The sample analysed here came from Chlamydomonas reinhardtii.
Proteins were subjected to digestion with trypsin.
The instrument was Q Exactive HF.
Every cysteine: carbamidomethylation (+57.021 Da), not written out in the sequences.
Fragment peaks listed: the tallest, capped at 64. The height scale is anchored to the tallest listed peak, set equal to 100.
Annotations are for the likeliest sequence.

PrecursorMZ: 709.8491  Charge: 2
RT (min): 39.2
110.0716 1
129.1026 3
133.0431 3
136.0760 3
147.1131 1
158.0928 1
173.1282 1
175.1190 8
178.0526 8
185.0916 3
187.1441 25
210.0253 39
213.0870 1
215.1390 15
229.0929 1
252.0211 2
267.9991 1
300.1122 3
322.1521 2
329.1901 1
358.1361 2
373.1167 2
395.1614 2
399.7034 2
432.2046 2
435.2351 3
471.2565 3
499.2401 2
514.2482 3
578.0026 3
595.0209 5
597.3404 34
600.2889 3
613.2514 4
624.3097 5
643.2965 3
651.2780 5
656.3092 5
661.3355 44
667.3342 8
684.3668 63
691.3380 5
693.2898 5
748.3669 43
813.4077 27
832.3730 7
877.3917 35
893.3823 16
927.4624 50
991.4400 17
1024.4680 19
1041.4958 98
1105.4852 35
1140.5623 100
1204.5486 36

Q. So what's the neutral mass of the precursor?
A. Neutral mass: 1417.684 Da; formula: (m/z − 1.00728) × 2.

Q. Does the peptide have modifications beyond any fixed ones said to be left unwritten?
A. Yes, it has oxidation on M11.

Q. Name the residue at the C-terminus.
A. R, arginine.

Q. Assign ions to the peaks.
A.
158.0928,y1-NH3
175.1190,y1
187.1441,a2
215.1390,b2
322.1521,y2
358.1361,int(NNE)
435.2351,y3
661.3355,y5
684.3668,y6-CH4SO
748.3669,y6
813.4077,y7-CH4SO
877.3917,y7
991.4400,y8
1105.4852,y9
1140.5623,y10-CH4SO
1204.5486,y10

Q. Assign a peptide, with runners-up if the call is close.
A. TIVNNESPEIM[Oxidation]R
Confidence in the match: 0.99

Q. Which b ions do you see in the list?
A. b2.